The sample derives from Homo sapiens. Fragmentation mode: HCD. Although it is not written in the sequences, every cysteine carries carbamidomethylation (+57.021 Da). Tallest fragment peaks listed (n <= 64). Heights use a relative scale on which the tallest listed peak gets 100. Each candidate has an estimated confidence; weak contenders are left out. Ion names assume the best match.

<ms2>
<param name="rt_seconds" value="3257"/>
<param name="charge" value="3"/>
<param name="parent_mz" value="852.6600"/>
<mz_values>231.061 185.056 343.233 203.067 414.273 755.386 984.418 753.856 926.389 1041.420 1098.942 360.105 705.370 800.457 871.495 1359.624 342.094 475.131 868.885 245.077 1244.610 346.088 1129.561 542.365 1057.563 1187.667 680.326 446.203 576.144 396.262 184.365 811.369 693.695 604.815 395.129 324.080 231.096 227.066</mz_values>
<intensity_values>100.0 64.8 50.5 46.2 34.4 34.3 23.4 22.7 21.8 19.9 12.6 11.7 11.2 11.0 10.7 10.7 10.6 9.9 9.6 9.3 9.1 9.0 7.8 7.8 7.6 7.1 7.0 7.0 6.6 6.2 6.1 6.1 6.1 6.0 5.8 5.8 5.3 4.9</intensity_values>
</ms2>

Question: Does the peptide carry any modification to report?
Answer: No, there is none to report.

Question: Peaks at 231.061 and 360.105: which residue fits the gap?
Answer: A residue mass of 129.043, that of glutamate (E), matches the observed gap of 129.044.

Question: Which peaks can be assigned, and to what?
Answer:
| m/z | ion |
|---|---|
| 343.233 | y3 |
| 414.273 | y4 |
| 542.365 | y5 |
| 800.457 | y7 |
| 871.495 | y8 |
| 1129.561 | y10 |
| 1244.610 | y11 |
| 1359.624 | y12 |
| 680.326 | y12²⁺ |
| 753.856 | y13²⁺ |
| 811.369 | y14²⁺ |
| 868.885 | y15²⁺ |
| 926.389 | y16²⁺ |
| 1041.420 | y18²⁺ |
| 1098.942 | y19²⁺ |
| 231.061 | b2 |
| 360.105 | b3 |
| 475.131 | b4 |
| 396.262 | y4-H2O |
| 342.094 | b3-H2O |
| 203.067 | a2 |
| 227.066 | DE-H2O internal |
| 245.077 | DE internal |
| 346.088 | DDD internal |

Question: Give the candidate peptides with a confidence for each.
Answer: {"DDEDDDDDDFDDEEAEEKAPVK": "confident"}